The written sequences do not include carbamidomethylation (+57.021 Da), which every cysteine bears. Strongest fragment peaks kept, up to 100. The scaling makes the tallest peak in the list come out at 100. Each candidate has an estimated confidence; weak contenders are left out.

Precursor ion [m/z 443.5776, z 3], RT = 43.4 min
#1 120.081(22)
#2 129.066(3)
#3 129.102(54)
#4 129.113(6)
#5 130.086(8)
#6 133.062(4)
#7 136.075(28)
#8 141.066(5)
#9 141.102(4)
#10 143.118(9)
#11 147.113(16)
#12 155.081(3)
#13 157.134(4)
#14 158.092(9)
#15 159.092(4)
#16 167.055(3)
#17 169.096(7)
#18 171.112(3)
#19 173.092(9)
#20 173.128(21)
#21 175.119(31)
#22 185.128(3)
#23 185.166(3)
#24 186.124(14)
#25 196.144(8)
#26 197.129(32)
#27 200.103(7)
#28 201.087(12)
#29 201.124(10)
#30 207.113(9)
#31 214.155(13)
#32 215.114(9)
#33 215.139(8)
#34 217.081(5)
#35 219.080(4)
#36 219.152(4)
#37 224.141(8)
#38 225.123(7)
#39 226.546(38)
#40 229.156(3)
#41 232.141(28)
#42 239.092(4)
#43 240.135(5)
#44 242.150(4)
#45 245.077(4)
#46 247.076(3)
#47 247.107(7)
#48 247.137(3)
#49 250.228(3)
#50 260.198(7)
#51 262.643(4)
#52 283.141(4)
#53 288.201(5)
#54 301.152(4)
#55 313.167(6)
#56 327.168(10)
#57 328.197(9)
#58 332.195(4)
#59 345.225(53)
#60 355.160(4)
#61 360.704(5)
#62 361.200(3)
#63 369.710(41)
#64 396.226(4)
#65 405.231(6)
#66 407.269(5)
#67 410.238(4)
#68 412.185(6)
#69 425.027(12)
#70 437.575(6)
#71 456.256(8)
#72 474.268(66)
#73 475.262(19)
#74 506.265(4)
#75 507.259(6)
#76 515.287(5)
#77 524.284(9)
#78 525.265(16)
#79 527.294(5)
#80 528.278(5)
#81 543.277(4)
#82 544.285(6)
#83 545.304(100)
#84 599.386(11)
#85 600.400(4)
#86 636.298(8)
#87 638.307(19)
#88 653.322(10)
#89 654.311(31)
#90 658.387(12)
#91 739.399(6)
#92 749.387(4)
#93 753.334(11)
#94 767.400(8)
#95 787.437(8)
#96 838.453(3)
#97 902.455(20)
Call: QLGKDEIAELGR [very strong, 99%]
PTMs: none
Formula: C56H97N17O20
Monoisotopic mass: 1327.7096 Da
Matched intensity: 51%
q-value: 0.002
Protein match: Methyl-accepting chemotaxis protein (CBS1_00925, A0ABX5QQM5)
Residues: 332-343
Organism: Fervidobacterium changbaicum
Stretches of unproven order: Q1-L2, G3-K4
Peak labels:
ion	m/z
R immonium	129.113
internal LG-CO	143.118
internal IA-CO	157.134
y1-NH3	158.092
internal LG	171.112
internal AE-CO	173.092
y1	175.119
internal IA	185.128
internal GK	186.124
internal AE	201.087
a2	214.155
y2-NH3	215.114
internal DE-CO	217.081
b2-H2O	224.141
b2-NH3	225.123
y2	232.141
b2	242.150
internal DE	245.077
b5-H2O++	262.643
internal GKD	301.152
b6-H2O++	327.168
y3-NH3	328.197
y3	345.225
b4-NH3	410.238
prec-H2O+++	437.575
y4-H2O	456.256
y4	474.268
b5-H2O	524.284
b5-NH3	525.265
y5-H2O	527.294
y5-NH3	528.278
y10++	544.285
y5	545.304
b6-H2O	653.322
b6-NH3	654.311
y6	658.387
b7-NH3	767.400
y7	787.437
y8	902.455

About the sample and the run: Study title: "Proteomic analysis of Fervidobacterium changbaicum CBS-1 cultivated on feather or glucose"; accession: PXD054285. Taxonomy: Fervidobacterium changbaicum. Conditions of this sample: strain: CBS-1; genome: CP026721. Protein cleavage by trypsin. Instrument: Orbitrap Exploris 480.